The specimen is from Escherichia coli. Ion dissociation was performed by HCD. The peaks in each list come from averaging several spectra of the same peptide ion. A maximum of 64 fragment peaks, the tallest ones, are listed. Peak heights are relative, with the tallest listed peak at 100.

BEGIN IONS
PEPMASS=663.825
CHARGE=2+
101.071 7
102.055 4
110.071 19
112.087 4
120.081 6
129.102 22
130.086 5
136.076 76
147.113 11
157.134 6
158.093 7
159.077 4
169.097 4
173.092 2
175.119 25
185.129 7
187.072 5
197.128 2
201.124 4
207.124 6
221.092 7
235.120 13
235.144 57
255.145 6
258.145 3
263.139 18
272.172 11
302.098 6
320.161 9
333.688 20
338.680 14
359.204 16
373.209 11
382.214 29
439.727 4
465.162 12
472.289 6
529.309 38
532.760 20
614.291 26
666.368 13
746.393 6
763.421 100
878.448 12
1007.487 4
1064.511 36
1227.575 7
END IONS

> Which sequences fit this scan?
VYGEDPHGLSPR - secure

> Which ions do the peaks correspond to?
immonium E (102.055); immonium H (110.071); immonium R-NH3 (112.087); immonium Y (136.076); y1-NH3+ (158.093); internal-GE-CO (159.077); y1+ (175.119); internal-GE (187.072); internal-LS (201.124); internal-PH-CO (207.124); internal-YG (221.092); internal-PH (235.120); a2+ (235.144); y2-NH3+ (255.145); internal-GLS (258.145); b2+ (263.139); y2+ (272.172); internal-GED (302.098); b3+ (320.161); y6++ (333.688); y3+ (359.204); y7-H2O++ (373.209); y7++ (382.214); y8++ (439.727); internal-YGED (465.162); y4+ (472.289); y5+ (529.309); y10++ (532.760); y11++ (614.291); y6+ (666.368); y7-NH3+ (746.393); y7+ (763.421); y8+ (878.448); y9+ (1007.487); y10+ (1064.511); y11+ (1227.575)

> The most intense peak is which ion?
m/z 763.421 = y7+; the last 7 residues (PHGLSPR), charge 1+.

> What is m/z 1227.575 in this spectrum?
Peak m/z 1227.575 -> y11+: the last 11 residues (YGEDPHGLSPR), charge 1+.

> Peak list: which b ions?
b2 and b3.

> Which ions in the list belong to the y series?
y1, y2, y3, y4, y5, y6, y7, y8, y9, y10 and y11.